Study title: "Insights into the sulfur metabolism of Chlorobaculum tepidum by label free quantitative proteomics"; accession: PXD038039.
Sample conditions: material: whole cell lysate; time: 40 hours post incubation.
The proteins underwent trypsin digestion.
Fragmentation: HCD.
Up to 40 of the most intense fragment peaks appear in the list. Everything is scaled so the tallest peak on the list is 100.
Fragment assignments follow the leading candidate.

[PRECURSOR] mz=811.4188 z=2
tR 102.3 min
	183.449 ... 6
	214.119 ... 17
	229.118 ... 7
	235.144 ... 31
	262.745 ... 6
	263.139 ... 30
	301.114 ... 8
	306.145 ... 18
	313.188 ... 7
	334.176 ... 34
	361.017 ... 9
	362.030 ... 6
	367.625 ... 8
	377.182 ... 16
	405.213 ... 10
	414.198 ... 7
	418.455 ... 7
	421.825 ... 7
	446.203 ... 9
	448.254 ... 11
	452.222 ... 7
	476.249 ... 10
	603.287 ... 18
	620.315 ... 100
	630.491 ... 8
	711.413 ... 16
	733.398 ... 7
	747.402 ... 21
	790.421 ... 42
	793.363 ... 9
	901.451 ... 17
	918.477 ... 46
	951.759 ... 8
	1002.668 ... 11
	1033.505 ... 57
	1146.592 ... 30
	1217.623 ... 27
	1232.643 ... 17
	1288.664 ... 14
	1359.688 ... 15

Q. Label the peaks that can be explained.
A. 452.22 [y3] | 620.32 [y5] | 733.40 [y6] | 790.42 [y7] | 918.48 [y8] | 1033.51 [y9] | 1146.59 [y10] | 1217.62 [y11] | 1288.66 [y12] | 1359.69 [y13] | 263.14 [b2] | 334.18 [b3] | 405.21 [b4] | 476.25 [b5] | 603.29 [y5-NH3] | 901.45 [y8-NH3] | 235.14 [a2] | 448.25 [a5] | 214.12 [internal AAA] | 229.12 [internal ID] | 301.11 [internal DQG] | 306.15 [internal YAA] | 377.18 [internal YAAA] | 414.20 [internal IDQG] | 446.20 [internal PANY]

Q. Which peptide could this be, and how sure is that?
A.
- VYAAAIDQGIPANYR	0.99

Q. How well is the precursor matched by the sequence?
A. theoretical_mz=811.4203; error=-1.8 ppm.

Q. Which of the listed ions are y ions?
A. y3, y5, y6, y7, y8, y9, y10, y11, y12 and y13.